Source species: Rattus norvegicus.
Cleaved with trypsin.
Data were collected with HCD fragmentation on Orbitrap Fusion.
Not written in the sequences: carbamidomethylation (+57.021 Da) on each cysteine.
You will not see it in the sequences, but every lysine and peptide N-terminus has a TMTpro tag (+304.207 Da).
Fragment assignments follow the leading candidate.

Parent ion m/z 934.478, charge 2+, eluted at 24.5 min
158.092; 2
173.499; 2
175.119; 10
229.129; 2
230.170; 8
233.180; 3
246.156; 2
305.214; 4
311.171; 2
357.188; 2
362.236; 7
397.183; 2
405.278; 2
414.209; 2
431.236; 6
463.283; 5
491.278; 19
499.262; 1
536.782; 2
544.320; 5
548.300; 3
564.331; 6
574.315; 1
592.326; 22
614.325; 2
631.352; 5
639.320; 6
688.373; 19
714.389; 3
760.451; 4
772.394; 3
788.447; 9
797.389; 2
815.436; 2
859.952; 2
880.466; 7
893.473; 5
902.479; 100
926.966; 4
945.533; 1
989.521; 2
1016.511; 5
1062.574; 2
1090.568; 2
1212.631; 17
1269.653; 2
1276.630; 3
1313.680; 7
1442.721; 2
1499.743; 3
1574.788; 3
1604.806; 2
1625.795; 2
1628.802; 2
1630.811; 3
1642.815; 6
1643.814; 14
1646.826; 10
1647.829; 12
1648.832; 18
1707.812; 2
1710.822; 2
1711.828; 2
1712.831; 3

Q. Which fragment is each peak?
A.
175.119,y1
246.156,y2
431.236,y4
544.320,y5
631.352,y6
1276.630,y12
362.236,b1
491.278,b2
592.326,b3
788.447,b5
989.521,b7
1090.568,b8
158.092,y1-NH3
229.129,y2-NH3
357.188,y3-NH3
414.209,y4-NH3
614.325,y6-NH3
714.389,y7-CH4SO
815.436,y8-CH4SO
1016.511,y10-CH4SO
1212.631,y12-CH4SO
1313.680,y13-CH4SO
1442.721,y14-CH4SO
574.315,b3-H2O
463.283,a2
564.331,a3
760.451,a5
1062.574,a8
902.479,precursor-CH4SO(2+)
311.171,PVN internal
305.214,tag ion

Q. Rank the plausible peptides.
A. GETPVNSTM[Oxidation]SIGQAR
How sure: 0.99

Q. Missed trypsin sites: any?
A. It has none.

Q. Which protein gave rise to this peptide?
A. Guanine nucleotide-binding protein subunit gamma (Gng3, A6HZV1), residues 3 to 17.

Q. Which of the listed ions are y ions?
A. y1, y2, y4, y5, y6 and y12.

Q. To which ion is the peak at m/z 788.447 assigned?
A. The peak at m/z 788.447 belongs to b5, i.e. the first 5 residues (GETPV), charge 1+.